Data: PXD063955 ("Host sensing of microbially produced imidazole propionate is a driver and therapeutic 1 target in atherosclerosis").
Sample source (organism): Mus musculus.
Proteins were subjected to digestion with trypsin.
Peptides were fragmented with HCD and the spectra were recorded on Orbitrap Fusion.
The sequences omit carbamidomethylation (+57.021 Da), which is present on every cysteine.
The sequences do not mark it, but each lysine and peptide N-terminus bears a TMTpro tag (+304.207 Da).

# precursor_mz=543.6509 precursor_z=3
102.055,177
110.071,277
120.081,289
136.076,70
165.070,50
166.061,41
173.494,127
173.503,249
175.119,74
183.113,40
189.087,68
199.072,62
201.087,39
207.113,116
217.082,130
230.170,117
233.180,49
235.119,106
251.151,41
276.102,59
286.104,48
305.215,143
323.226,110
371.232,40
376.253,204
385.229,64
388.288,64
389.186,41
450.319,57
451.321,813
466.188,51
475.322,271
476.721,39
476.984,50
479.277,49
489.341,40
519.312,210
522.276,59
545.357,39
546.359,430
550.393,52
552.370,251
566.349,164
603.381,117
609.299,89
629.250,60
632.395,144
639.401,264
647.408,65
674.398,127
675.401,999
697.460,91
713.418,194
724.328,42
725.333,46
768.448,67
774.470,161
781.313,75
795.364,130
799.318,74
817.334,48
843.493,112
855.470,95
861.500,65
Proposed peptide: AVAEVSESTK 0.99
PTMs: only the fixed ones; Formula: C58[13C]14H123N13[15N]4O24; Mass error: +1.9 ppm; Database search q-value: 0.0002; Protein: Rab GTPase-binding effector protein 2 (Rabep2, Q91WG2); Location: 46-55; Precursor neutral mass: 1627.931 Da; Order not shown by the fragments: none
Assignments: [(102.055, "imm(E)"), (189.087, "int(ST)"), (199.072, "int(SE-H2O)"), (201.087, "int(AE)"), (217.082, "int(SE)"), (305.215, "whole tag"), (376.253, "b1"), (451.321, "y1"), (475.322, "b2"), (546.359, "b3"), (552.370, "y2"), (639.401, "y3"), (647.408, "a4"), (675.401, "b4"), (768.448, "y4"), (774.470, "b5"), (843.493, "b6-H2O"), (855.470, "y5"), (861.500, "b6")]